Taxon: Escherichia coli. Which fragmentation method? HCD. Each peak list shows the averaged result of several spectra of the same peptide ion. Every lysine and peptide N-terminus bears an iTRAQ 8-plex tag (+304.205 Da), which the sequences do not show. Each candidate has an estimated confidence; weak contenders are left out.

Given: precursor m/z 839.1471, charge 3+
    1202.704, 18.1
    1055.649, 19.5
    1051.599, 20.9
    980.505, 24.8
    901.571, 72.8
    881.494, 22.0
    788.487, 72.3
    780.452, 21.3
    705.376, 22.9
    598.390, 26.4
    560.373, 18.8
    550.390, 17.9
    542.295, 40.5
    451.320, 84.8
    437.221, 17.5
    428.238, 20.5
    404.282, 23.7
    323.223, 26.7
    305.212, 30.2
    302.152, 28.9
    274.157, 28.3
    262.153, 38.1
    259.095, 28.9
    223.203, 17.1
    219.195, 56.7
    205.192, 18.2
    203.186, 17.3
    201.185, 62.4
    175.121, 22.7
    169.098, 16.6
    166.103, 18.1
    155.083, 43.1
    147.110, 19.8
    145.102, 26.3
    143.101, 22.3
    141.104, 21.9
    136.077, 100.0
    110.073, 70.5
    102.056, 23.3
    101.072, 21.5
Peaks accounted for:
451.320 → y1
550.390 → y2
780.452 → y4
881.494 → y5
1051.599 → y7
404.282 → b1
560.373 → b3
788.487 → b5
901.571 → b6
1055.649 → b8
1202.704 → b9
302.152 → internal-PGF
136.077 → Imm-Y
305.212 → cleaved tag
Candidate sequences:
1) VGVLDIPGFYVGLTDDVK 99%
Modifications: only the fixed ones; Chemical formula: C103[13C]14H187N25[15N]2O33; Monoisotopic mass: 2514.4195 Da; Explained intensity: 42%; Backbone bonds with an ion: 11 of 17; Protein match: Tail-specific protease (prc, P23865); Location: 357-374; Taxon: Escherichia coli; Residues the ladder does not order: G2-V3, L4-D5, P7-G8, Y10-V11, G12-L13